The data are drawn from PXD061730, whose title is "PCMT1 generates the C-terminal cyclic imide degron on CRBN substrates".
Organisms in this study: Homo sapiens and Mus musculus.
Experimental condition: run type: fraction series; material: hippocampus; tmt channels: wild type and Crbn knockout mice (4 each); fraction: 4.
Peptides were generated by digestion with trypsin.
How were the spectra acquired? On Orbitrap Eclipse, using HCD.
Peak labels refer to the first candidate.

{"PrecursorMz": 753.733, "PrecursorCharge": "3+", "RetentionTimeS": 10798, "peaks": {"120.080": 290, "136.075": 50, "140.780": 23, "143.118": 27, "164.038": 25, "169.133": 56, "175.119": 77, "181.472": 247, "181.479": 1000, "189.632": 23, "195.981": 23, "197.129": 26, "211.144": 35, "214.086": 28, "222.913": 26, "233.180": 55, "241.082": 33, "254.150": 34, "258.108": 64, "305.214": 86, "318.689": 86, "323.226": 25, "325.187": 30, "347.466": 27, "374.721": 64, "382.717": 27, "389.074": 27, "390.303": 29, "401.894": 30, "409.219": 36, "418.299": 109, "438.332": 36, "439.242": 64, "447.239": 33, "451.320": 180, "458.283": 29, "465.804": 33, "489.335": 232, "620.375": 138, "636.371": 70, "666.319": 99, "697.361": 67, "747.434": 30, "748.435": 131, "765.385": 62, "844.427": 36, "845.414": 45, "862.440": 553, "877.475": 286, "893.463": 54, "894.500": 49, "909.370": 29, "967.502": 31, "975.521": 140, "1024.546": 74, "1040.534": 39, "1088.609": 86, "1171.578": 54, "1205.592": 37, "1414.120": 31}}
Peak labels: [(862.440, "y8+"), (120.080, "imm. F"), (877.475, "b5+"), (489.335, "b2+"), (975.521, "y9+"), (620.375, "b3+"), (748.435, "b4+"), (418.299, "b1+"), (666.319, "y6+"), (305.214, "tag ion"), (1088.609, "y10+"), (175.119, "y1+"), (1024.546, "b6+"), (258.108, "int. QE"), (765.385, "y7+"), (169.133, "int. PV-CO"), (1171.578, "b7+"), (845.414, "y8-NH3+"), (844.427, "y8-H2O+"), (409.219, "y3+"), (211.144, "int. LP"), (254.150, "int. PVG"), (325.187, "int. PVGA"), (390.303, "a1+"), (197.129, "int. PV")]
Rank 1: (tmtpro)-LAMQEFM(ox)ILPVGAESFR
Confidence: confident, 99%
Next best: nothing close
Modifications: a TMTpro tag on the N-terminus and oxidation on M7
Explained intensity: 51%
Neutral mass: 2258.177 Da
Residues whose order the peaks leave open: G12-E14, S15-F16